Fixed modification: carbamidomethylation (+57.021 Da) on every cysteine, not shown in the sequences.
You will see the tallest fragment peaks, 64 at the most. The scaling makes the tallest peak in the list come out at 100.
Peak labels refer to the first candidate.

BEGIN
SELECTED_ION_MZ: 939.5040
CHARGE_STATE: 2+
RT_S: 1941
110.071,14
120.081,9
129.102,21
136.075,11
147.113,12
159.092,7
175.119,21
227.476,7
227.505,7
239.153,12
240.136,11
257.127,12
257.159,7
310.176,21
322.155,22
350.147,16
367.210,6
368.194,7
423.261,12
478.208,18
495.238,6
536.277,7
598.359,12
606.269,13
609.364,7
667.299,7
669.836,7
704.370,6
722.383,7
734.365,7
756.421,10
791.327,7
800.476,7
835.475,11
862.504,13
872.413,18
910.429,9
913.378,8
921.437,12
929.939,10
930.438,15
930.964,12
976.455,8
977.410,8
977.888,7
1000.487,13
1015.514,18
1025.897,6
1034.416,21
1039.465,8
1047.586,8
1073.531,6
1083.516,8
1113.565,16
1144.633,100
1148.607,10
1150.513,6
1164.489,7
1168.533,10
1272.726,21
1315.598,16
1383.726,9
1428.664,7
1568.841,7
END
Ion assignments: 147.113 -> y(1), 310.176 -> y(2), 423.261 -> y(3), 609.364 -> y(5), 862.504 -> y(8), 1047.586 -> y(10), 1144.633 -> y(11), 1272.726 -> y(12), 350.147 -> b(2), 478.208 -> b(3), 606.269 -> b(4), 734.365 -> b(5), 1073.531 -> b(9), 1568.841 -> b(14), 129.102 -> y(1)-H2O, 756.421 -> y(14)-NH3++, 669.836 -> b(12)-H2O++, 322.155 -> a(2), 257.127 -> QQ internal, 257.159 -> QK internal, 136.075 -> imm(Y), 159.092 -> imm(W)
Sequence: WYQQKPGQGPVSVIYK - confident
Elemental formula: C89H132N22O23; Precursor error: +5.3 ppm; Observed mass: 1876.993 Da

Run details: Sample origin: Bos taurus. Recorded for this sample: strain: Holstein; material: rumen epithelium. Digestion enzyme: trypsin. For these measurements the instrument was Q Exactive HF and fragmentation was done by HCD.